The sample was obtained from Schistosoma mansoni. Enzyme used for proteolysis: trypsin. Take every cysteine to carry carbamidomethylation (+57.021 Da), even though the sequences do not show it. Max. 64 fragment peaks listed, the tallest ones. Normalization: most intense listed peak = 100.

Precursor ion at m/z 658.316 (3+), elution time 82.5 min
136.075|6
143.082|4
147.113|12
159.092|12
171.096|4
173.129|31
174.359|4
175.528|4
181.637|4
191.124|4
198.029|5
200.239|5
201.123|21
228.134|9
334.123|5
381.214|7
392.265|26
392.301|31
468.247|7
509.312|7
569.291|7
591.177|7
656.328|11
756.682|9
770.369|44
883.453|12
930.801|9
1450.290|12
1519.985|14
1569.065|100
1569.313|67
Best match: SLLNEWESMLNSTSSFK
Est. probability: 0.99
Other possibilities: nothing close
Backbone bonds with an ion: 8 of 16
Neutral mass: 1971.926 Da
Residues whose order the peaks leave open: S1-L2, L3-M9, S15-F16
Identified fragments: 770.37 (y(7)); 173.13 (a(2)); 201.12 (b(2)); 883.45 (y(8)); 147.11 (y(1)); 159.09 (imm W); 656.33 (y(6)); 569.29 (y(5)); 468.25 (y(4)); 381.21 (y(3))